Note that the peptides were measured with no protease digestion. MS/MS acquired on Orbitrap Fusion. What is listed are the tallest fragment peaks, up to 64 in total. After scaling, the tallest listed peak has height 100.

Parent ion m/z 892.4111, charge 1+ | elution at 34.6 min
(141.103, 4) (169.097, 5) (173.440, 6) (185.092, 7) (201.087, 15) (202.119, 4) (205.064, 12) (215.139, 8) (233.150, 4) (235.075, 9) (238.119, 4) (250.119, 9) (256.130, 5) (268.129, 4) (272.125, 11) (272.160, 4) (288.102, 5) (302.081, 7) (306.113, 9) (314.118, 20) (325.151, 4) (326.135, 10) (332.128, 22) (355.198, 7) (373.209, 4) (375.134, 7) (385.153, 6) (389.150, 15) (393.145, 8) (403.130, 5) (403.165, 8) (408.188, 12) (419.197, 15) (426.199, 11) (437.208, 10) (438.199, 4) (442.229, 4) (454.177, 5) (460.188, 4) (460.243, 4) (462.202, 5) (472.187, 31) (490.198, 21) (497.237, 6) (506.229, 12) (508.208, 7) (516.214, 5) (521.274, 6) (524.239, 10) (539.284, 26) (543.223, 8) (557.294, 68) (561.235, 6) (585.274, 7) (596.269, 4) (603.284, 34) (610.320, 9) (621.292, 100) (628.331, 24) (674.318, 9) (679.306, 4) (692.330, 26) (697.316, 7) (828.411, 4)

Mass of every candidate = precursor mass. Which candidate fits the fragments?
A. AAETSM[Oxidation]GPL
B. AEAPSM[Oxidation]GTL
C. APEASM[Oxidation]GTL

B
How many b and y ions does each candidate match? 2 for A, 7 for B and 4 for C.

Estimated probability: 99%
Assignments:
201.09 → b2
215.14 → y2-H2O
233.15 → y2
238.12 → internal APS-H2O
256.13 → internal APS
272.13 → b3
272.16 → y3-H2O
288.10 → internal M[Oxidation]GT-H2O
306.11 → internal M[Oxidation]GT
314.12 → internal PSM[Oxidation]-H2O
332.13 → internal PSM[Oxidation]
373.21 → y4-CH4SO
389.15 → internal PSM[Oxidation]G
393.15 → internal SM[Oxidation]GT
403.17 → internal APSM[Oxidation]
419.20 → y4-H2O
437.21 → y4
438.20 → b5-H2O
460.24 → y5-CH4SO
490.20 → internal PSM[Oxidation]GT
506.23 → y5-H2O
524.24 → y5
557.29 → y6-CH4SO
596.27 → b7-CH4SO
603.28 → y6-H2O
621.29 → y6
628.33 → y7-CH4SO
674.32 → y7-H2O
692.33 → y7
697.32 → b8-CH4SO
828.41 → prec-CH4SO